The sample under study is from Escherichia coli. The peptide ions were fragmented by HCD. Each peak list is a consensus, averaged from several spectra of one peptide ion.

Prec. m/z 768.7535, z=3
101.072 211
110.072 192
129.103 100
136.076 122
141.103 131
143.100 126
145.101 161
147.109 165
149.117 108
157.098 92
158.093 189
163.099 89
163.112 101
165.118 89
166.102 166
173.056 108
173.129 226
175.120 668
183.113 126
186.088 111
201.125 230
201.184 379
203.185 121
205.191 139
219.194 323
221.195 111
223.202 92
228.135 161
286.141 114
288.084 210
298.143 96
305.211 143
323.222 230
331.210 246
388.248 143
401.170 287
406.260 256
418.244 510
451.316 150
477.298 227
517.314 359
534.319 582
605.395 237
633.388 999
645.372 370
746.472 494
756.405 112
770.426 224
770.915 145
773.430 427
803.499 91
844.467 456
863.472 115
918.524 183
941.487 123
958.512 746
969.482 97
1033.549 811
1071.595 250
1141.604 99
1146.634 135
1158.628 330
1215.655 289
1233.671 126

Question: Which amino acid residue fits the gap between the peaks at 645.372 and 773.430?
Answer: For a gap of 128.058, the match is glutamine (Q), with residue mass 128.059.

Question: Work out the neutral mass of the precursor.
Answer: Evaluating 3 × (m/z − 1.00728) gives 2303.239 Da.

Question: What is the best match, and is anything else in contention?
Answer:
- [+304.2054]-TAGVLGDDLSLNAQQVSGVR, very high, 99%

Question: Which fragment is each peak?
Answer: 633.388 -> b4, 1033.549 -> b8, 958.512 -> y9, 175.120 -> y1, 534.319 -> b3, 418.244 -> y4, 746.472 -> b5, 844.467 -> y8, 773.430 -> y7, 645.372 -> y6, 517.314 -> y5, 1158.628 -> y11, 1215.655 -> b10-H2O, 401.170 -> int. LGDD, 406.260 -> b1, 1071.595 -> y10, 331.210 -> y3, 605.395 -> a4, 201.125 -> int. LS, 477.298 -> b2, 173.129 -> int. LS-CO, 101.072 -> imm. Q, 288.084 -> int. GDD, 158.093 -> y1-NH3, 918.524 -> b7, 228.135 -> int. LN, 305.211 -> tag ion, 1146.634 -> b9, 183.113 -> int. LS-H2O, 1233.671 -> b10, 941.487 -> y9-NH3, 286.141 -> int. LGD, 756.405 -> y7-NH3, 186.088 -> int. NA, 173.056 -> int. GD, 129.103 -> int. GV-CO, 1141.604 -> y11-NH3, 157.098 -> int. GV, 803.499 -> b6